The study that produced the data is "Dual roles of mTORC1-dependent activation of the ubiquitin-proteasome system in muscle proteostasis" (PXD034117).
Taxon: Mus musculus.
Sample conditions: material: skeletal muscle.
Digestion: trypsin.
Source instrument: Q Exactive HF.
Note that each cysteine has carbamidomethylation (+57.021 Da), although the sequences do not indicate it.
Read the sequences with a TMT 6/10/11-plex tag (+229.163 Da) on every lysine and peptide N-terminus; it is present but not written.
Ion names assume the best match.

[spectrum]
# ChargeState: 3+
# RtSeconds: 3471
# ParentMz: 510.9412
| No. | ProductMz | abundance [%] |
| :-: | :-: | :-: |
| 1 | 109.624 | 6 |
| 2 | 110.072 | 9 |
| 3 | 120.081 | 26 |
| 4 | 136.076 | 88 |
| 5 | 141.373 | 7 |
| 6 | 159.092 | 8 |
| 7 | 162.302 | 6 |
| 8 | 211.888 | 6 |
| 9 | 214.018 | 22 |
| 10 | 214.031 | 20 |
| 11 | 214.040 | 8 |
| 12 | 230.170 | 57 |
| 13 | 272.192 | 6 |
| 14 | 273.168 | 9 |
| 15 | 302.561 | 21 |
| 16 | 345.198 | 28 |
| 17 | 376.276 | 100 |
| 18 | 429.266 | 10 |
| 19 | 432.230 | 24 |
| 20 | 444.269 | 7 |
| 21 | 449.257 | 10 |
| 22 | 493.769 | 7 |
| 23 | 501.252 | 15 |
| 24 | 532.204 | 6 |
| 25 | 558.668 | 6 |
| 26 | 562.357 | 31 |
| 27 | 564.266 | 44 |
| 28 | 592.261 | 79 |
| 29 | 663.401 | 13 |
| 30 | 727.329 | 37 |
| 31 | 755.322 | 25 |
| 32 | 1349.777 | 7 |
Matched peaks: 376.276 y1, 562.357 y2, 663.401 y3, 345.198 b1, 432.230 b2, 592.261 b3, 755.322 b4, 273.168 y2-NH3++, 564.266 a3, 727.329 a4, 136.076 immonium Y, 159.092 immonium W, 230.170 whole tag
ID: DSCYLTWK
Conf.: almost certain
Mods: only the fixed ones | Elemental formula: C64[13C]8H109N13[15N]2O19S | Monoisotopic mass: 1529.7954 Da | Precursor mass error: +4.2 ppm | Matched intensity: 73% | Bond coverage: 7 of 7 | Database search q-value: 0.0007 | Protein match: Titin (Ttn, A2ASS6) | Location: 19113-19120 | Species: Mus musculus | Measured neutral mass: 1529.802 Da | Order taken from the database: none